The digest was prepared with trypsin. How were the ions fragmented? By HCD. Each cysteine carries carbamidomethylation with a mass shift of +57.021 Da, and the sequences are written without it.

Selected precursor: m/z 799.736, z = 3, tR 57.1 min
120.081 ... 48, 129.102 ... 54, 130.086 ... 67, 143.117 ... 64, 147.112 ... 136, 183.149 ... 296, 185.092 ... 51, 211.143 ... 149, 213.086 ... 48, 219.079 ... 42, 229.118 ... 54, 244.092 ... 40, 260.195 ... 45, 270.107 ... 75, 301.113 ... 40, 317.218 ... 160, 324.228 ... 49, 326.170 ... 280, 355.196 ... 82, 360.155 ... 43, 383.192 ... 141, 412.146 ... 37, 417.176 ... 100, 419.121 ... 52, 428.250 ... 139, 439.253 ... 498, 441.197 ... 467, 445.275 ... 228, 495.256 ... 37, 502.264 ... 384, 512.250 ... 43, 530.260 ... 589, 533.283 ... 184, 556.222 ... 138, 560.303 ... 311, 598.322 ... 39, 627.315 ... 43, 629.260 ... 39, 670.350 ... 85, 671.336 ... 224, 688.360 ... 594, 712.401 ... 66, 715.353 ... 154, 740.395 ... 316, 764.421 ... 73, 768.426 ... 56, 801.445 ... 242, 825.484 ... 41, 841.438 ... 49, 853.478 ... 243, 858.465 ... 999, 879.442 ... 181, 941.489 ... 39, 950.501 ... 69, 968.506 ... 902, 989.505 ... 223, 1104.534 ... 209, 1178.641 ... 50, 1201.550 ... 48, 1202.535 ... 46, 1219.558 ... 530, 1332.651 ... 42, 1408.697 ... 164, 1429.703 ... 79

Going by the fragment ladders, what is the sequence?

Converting the precursor at m/z 799.736 (3+) to neutral mass gives 2396.186 Da.

Stepping through the y ions from the C-terminus, beginning from water plus a proton (19.018):
y1 147.112: +128.094 = K
y2 260.195: +113.083 = L/I
y3 317.218: +57.023 = G
y4 445.275: +128.057 = Q
y5 560.303: +115.028 = D
y6 688.360: +128.057 = Q
y7 801.445: +113.085 = L/I
y8 858.465: +57.020 = G
y9 989.505: +131.040 = M
y10 1104.534: +115.029 = D
y11 1219.558: +115.024 = D
y12 1332.651: +113.093 = L/I
y13 1429.703: +97.052 = P
Spacing between the final y ion and MH+: 967.49 = an unread stretch

Starting from a proton (1.007), the b series reads from the N-terminus:
b? 360.155: +359.148 = an unread stretch
b? 417.176: +57.021 = G
b? 530.260: +113.084 = L/I
b? 627.315: +97.055 = P
b? 740.395: +113.080 = L/I
b? 853.478: +113.083 = L/I
b? 968.506: +115.028 = D
b? 1178.641: +210.135 = a gap that could be L/I + P
b? 1408.697: +230.056 = possibly D + D

Reading, N- to C-terminus: <359.148>GLPLLDPLDDMGLQDQGLK (unresolved stretches are given as masses). L = Leu or Ile.

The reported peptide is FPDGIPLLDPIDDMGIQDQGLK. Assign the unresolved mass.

359.148 Da is FPD, whose residues add up to 359.148.
The peptide's calculated mass is 2396.193 Da.

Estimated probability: 0.99
Identified fragments:
147.112  y1
260.195  y2
317.218  y3
445.275  y4
560.303  y5
688.360  y6
801.445  y7
858.465  y8
989.505  y9
495.256  y9(2+)
1104.534  y10
1219.558  y11
1332.651  y12
1429.703  y13
715.353  y13(2+)
360.155  b3
417.176  b4
530.260  b5
627.315  b6
740.395  b7
853.478  b8
968.506  b9
1178.641  b11
1408.697  b13
129.102  y1-H2O
130.086  y1-NH3
428.250  y4-NH3
670.350  y6-H2O
671.336  y6-NH3
841.438  y8-NH3
1201.550  y11-H2O
1202.535  y11-NH3
512.250  b5-H2O
950.501  b9-H2O
502.264  a5
712.401  a7
825.484  a8
183.149  int IP-CO
185.092  int PD-CO
211.143  int IP
213.086  int PD
229.118  int LD
244.092  int QD
270.107  int PDG
301.113  int DQG
324.228  int IPL
326.170  int LDP
383.192  int PDGI
419.121  int DDMG
439.253  int PLLD
441.197  int DPID
629.260  int PIDDMG
120.081  imm F